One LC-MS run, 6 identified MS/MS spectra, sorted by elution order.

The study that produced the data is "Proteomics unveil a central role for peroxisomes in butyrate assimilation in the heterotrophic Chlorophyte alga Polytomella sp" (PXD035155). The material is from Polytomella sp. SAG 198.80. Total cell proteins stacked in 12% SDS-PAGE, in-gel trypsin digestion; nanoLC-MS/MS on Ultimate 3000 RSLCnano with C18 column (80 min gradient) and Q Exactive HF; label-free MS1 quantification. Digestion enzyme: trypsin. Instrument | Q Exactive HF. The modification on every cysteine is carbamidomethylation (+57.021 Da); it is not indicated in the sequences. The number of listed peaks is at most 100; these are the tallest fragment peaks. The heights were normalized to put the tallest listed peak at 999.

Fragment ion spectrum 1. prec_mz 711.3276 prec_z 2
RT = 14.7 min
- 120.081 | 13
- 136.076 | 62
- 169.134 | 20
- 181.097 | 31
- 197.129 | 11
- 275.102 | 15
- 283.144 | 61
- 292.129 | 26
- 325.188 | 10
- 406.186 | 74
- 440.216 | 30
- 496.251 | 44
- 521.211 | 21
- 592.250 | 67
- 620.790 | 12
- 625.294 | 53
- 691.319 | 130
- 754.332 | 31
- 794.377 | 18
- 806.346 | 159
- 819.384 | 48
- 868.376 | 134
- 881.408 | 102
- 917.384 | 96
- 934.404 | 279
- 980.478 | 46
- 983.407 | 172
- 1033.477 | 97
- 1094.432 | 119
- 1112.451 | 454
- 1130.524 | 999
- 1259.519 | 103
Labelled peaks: 406.186 is y3, 521.211 is y4, 592.250 is y5, 691.319 is y6, 806.346 is y7, 934.404 is y8, 1033.477 is y9, 1130.524 is y10, 292.129 is b2, 917.384 is y8-NH3, 620.790 is y11-H2O++, 275.102 is b2-NH3, 169.134 is int(PV-CO), 197.129 is int(PV), 325.188 is int(QPV), 440.216 is int(PVQD), 136.076 is Y immonium
Likeliest peptide: YQPVQDVADACR 0.99
Monoisotopic mass: 1420.6405 Da
Intensity explained: 60%
Source protein: H(+)-exporting diphosphatase (PPAR00522_LOCUS9440, A0A6U0VPJ2)
Residues: 435-446
Precursor neutral mass: 1420.641 Da
Order not shown by the fragments: Y1-Q2, A10-R12

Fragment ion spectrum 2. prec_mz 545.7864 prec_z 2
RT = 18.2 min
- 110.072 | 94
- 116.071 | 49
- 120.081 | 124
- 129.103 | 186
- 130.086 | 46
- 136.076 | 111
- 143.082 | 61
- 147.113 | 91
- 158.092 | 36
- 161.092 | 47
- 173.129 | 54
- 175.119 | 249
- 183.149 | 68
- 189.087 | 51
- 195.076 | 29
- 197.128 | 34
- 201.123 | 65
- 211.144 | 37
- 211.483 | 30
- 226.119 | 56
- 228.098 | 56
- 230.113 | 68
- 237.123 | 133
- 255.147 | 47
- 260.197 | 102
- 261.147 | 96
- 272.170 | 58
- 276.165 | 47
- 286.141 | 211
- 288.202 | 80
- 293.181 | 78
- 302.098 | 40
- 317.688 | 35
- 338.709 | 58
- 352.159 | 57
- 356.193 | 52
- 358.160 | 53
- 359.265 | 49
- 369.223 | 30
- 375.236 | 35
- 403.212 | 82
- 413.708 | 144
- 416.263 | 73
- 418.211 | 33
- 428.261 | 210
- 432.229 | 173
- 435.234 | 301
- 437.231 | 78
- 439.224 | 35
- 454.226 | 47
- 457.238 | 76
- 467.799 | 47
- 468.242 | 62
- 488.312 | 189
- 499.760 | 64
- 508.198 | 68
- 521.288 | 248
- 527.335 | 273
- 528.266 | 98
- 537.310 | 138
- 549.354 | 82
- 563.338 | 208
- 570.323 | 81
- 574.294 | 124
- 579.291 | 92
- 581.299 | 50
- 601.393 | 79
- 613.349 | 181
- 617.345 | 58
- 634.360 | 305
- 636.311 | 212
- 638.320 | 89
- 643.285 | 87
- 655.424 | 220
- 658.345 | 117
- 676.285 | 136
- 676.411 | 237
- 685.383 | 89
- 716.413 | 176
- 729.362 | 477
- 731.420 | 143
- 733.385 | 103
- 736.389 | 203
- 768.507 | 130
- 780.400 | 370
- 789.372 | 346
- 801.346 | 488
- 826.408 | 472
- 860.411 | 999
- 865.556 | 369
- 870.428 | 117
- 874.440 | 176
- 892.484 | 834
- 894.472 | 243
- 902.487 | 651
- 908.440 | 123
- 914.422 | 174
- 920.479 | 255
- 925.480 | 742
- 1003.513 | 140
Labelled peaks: 147.113 is y1, 260.197 is y2, 359.265 is y3, 488.312 is y4, 601.393 is y5, 716.413 is y6, 902.487 is y8, 189.087 is b2, 129.103 is y1-H2O, 130.086 is y1-NH3, 228.098 is b3-H2O, 161.092 is a2
Likeliest peptide: STGEDIEVLK 0.90
Monoisotopic mass: 1089.5554 Da
Intensity explained: 11%
Source protein: Methionine synthase (PPAR00522_LOCUS3576, A0A7S0UST1)
Residues: 448-457
Precursor neutral mass: 1089.558 Da
Order not shown by the fragments: S1-T2, G3-E4

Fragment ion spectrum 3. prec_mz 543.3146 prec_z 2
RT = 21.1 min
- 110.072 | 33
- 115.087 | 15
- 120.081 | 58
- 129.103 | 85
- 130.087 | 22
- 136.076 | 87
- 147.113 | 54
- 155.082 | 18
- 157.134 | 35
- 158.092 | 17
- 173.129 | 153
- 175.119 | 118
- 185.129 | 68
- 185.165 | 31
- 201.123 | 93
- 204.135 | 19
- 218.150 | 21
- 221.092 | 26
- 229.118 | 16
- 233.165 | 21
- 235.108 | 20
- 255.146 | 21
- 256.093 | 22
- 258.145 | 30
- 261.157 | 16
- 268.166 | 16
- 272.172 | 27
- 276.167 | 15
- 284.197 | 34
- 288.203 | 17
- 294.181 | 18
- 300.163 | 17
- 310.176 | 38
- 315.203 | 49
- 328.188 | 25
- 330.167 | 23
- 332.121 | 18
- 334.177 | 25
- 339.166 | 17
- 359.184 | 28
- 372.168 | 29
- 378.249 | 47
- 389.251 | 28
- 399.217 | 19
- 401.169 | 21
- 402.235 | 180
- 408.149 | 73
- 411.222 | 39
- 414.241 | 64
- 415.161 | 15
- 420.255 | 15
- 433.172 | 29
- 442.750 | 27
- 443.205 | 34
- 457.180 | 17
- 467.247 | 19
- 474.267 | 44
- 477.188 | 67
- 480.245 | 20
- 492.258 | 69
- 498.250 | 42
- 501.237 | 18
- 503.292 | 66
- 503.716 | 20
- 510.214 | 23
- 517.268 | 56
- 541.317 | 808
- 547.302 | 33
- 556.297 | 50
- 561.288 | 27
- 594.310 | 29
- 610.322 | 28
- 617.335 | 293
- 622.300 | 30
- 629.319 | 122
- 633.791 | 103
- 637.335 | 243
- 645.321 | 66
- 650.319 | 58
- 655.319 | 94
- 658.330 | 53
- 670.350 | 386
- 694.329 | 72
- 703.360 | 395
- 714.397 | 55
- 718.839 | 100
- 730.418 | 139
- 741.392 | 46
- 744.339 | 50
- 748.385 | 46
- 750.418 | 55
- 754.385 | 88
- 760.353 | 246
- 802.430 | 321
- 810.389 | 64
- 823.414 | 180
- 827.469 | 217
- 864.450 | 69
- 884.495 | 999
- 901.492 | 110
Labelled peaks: 147.113 is y1, 204.135 is y2, 402.235 is y4, 517.268 is y5, 703.360 is y7, 802.430 is y8, 901.492 is y9, 185.129 is b2, 284.197 is b3, 129.103 is y1-H2O, 130.087 is y1-NH3, 157.134 is a2
Likeliest peptide: ALVVSVDPTGK 0.99
Monoisotopic mass: 1084.6128 Da
Intensity explained: 17%
Source protein: S1 motif domain-containing protein (PPAR00522_LOCUS9000, A0A7S0UUT8)
Residues: 695-705
Precursor neutral mass: 1084.615 Da
Order not shown by the fragments: A1-L2, S5-V6, P8-T9
Looks chimeric with: YGLIYAGAQK, 2+, precursor 542.30. Ions: 221.092 is b2, 334.177 is b3, 474.267 is y5, 610.322 is b5, 637.335 is y6, 750.418 is y7

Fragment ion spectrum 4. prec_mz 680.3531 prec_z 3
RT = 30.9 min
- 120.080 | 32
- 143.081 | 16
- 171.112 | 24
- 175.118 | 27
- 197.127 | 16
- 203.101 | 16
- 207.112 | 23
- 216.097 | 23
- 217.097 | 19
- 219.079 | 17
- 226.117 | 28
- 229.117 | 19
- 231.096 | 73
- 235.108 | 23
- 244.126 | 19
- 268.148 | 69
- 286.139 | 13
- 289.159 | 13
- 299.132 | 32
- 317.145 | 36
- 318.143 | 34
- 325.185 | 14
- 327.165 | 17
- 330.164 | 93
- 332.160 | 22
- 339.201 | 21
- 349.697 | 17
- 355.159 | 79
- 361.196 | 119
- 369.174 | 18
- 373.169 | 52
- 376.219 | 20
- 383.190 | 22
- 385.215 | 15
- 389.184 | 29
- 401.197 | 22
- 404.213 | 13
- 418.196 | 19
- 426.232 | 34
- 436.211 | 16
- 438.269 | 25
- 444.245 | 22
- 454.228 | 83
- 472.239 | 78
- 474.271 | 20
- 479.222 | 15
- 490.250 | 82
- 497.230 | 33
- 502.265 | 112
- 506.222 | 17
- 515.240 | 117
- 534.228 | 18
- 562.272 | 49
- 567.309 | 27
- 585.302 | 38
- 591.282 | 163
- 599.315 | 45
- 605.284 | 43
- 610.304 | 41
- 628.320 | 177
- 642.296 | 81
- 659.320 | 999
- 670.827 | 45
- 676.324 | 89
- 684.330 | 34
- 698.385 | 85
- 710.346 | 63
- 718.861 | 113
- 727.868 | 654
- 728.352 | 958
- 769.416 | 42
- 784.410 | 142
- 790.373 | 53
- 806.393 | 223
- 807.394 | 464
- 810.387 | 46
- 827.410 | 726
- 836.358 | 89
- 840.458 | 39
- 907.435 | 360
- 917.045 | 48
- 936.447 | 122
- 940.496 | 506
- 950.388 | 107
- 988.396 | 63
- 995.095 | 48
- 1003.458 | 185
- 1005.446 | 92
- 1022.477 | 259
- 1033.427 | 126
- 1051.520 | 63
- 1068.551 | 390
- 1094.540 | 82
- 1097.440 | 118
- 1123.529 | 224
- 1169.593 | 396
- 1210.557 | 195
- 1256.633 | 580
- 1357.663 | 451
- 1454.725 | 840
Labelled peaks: 175.118 is y1, 361.196 is y2, 591.282 is y4, 728.352 is y5, 827.410 is y6, 940.496 is y7, 1068.551 is y8, 1169.593 is y9, 585.302 is y9++, 1256.633 is y10, 1357.663 is y11, 1454.725 is y12, 727.868 is y12++, 784.410 is y13++, 143.081 is b2, 244.126 is b3, 373.169 is b4, 472.239 is b5, 810.387 is y6-NH3, 1051.520 is y8-NH3, 670.827 is y11-NH3++, 718.861 is y12-H2O++, 226.117 is b3-H2O, 355.159 is b4-H2O, 454.228 is b5-H2O, 567.309 is b6-H2O, 444.245 is a5, 203.101 is int(TE-CO), 229.117 is int(EV), 231.096 is int(TE), 286.139 is int(PTS), 299.132 is int(STQ-H2O), 317.145 is int(STQ), 330.164 is int(TEV), 401.197 is int(ATEV), 515.240 is int(PTSTQ)
Likeliest peptide: AATEVIPTSTQIVHTEWR 0.99
Monoisotopic mass: 2038.0484 Da
Intensity explained: 56%
Source protein: ACT domain-containing protein (PPAR00522_LOCUS12570, A0A7S0V0Y4)
Residues: 71-88
Precursor neutral mass: 2038.037 Da
Order not shown by the fragments: T15-E16
Looks chimeric with: M[Oxidation]ALGLPVAAVM[Oxidation]NCADNTGAK, 3+, precursor 679.32. Ions: 219.079 is b2, 332.160 is b3, 376.219 is y4, 389.184 is b4, 502.265 is b5, 599.315 is b6, 605.284 is y6, 676.324 is y7, 698.385 is b7, 840.458 is b9, 950.388 is y9

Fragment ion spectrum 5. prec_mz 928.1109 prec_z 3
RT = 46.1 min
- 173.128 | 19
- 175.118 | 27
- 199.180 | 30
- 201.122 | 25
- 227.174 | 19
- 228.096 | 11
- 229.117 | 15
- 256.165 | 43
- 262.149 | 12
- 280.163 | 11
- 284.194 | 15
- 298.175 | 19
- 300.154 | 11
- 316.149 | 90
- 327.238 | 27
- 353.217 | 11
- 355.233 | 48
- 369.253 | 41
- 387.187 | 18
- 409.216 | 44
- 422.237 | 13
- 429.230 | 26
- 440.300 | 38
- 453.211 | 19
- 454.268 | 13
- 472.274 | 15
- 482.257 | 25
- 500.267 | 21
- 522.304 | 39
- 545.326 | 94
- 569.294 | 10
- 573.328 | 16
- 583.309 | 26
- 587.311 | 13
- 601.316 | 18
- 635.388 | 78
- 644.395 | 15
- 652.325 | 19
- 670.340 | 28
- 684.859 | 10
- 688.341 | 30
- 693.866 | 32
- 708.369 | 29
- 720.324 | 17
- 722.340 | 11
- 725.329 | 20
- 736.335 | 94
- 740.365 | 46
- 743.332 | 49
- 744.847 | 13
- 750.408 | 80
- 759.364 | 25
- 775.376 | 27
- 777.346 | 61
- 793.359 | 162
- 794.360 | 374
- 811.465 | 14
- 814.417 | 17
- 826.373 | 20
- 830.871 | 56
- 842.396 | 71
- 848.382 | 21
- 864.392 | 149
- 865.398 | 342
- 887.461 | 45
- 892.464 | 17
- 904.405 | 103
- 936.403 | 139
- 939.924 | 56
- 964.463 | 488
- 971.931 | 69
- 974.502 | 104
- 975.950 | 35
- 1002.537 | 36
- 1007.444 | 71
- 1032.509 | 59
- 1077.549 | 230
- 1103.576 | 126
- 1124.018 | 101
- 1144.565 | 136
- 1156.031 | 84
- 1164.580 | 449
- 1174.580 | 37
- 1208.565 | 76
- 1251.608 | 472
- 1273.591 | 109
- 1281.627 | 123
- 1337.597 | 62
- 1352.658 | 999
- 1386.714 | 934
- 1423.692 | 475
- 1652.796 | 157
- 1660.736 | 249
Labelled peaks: 175.118 is y1, 262.149 is y2, 409.216 is y3, 522.304 is y4, 635.388 is y5, 750.408 is y6, 887.461 is y7, 974.502 is y8, 1208.565 is y10, 1337.597 is y11, 936.403 is y16++, 971.931 is y17++, 1007.444 is y18++, 1156.031 is y21++, 227.174 is b2, 284.194 is b3, 472.274 is b5, 1144.565 is y10-CH4SO, 1660.736 is y15-CH4SO, 904.405 is y16-CH4SO++, 939.924 is y17-CH4SO++, 353.217 is b4-H2O, 454.268 is b5-H2O, 199.180 is a2
Likeliest peptide: LLGSTPSLAAFGDNTESM[Oxidation]SHDLLFSR 0.90
Monoisotopic mass: 2781.3280 Da
Intensity explained: 18%
Source protein: Mitochondrial-processing peptidase subunit alpha (PPAR00522_LOCUS2556, A0A7S0UQ24)
Residues: 465-490
Precursor neutral mass: 2781.311 Da
Order not shown by the fragments: S4-T5, P6-L8, F11-T15, S17-M18

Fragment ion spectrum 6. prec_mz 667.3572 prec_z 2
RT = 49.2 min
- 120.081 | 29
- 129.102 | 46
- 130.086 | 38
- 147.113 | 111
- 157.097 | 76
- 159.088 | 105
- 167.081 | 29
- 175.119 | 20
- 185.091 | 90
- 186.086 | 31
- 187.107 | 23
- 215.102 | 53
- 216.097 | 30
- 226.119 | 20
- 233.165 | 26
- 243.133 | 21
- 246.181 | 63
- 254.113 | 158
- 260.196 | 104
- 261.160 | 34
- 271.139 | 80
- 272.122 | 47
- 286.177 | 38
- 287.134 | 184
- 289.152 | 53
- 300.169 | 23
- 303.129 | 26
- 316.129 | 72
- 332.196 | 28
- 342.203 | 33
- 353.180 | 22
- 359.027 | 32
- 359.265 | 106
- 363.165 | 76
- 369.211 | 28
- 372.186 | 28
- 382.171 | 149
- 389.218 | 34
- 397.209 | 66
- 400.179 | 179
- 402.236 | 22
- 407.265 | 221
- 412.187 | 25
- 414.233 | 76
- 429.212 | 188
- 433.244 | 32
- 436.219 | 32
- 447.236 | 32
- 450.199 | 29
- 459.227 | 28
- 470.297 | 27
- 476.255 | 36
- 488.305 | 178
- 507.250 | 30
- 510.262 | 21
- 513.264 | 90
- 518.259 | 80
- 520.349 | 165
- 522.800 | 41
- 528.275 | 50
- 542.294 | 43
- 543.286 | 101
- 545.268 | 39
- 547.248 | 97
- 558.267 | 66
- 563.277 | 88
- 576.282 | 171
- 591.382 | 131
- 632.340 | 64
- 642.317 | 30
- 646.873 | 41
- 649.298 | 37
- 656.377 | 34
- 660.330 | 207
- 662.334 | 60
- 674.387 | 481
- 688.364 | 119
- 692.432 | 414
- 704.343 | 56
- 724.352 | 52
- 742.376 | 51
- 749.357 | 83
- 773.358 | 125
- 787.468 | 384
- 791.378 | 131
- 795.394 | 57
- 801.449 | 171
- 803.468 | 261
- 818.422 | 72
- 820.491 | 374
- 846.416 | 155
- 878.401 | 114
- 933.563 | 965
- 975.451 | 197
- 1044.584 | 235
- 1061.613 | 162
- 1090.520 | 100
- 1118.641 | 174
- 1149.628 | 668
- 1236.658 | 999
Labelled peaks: 147.113 is y1, 246.181 is y2, 359.265 is y3, 488.305 is y4, 674.387 is y5, 787.468 is y6, 1149.628 is y9, 1236.658 is y10, 185.091 is b2, 272.122 is b3, 400.179 is b4, 547.248 is b5, 660.330 is b6, 846.416 is b7, 975.451 is b8, 129.102 is y1-H2O, 130.086 is y1-NH3, 470.297 is y4-H2O, 656.377 is y5-H2O, 1044.584 is y8-H2O, 522.800 is y8-H2O++, 167.081 is b2-H2O, 254.113 is b3-H2O, 382.171 is b4-H2O, 642.317 is b6-H2O, 157.097 is a2, 372.186 is a4, 632.340 is a6, 818.422 is a7, 216.097 is int(SQ), 233.165 is int(FL-CO), 243.133 is int(EL), 261.160 is int(FL), 300.169 is int(LW), 303.129 is int(SSQ), 316.129 is int(WE), 342.203 is int(ELV), 363.165 is int(SQF), 389.218 is int(QFL), 429.212 is int(LWE), 447.236 is int(FLW), 450.199 is int(SSQF), 542.294 is int(LWEL), 576.282 is int(FLWE), 120.081 is F immonium
Likeliest peptide: PSSQFLWELVK 0.99
Monoisotopic mass: 1332.7078 Da
Intensity explained: 50%
Source protein: Ribosomal eL28/Mak16 domain-containing protein (PPAR00522_LOCUS1073, A0A7S0UR37)
Residues: 2-12
Precursor neutral mass: 1332.700 Da
Order not shown by the fragments: none